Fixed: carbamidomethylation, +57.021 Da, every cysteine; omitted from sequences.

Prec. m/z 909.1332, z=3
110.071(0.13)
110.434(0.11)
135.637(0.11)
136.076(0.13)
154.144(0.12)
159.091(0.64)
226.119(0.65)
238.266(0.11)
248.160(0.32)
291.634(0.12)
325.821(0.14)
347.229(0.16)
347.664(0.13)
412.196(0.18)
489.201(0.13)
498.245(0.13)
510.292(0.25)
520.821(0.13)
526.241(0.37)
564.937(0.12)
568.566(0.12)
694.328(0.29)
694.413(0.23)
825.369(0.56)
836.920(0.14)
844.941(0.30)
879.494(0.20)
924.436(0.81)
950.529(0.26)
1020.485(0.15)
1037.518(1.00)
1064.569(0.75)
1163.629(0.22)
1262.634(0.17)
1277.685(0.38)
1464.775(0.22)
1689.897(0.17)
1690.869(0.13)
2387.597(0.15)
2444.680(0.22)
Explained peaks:
mz,ion
110.07,imm H
136.08,imm Y
159.09,imm W
226.12,internal PQ
248.16,y2
347.23,y3
347.66,b7 2+
412.20,internal PQW
510.29,y4
526.24,internal PQWN
694.33,b7
694.41,y6
825.37,b8
844.94,y15 2+
879.49,y8
924.44,b9
950.53,y9
1020.49,b10-NH3
1037.52,b10
1064.57,y10
1262.63,b12
1277.69,y12
Candidate peptides:
  GSIHNNAMVLPQWNVNANAALYVTK (high)
PTMs: none | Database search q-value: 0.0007 | Observed mass: 2724.378 Da

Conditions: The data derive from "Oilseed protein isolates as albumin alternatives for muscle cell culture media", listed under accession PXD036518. Digestion enzyme: trypsin. Setup: Orbitrap Exploris 480, HCD.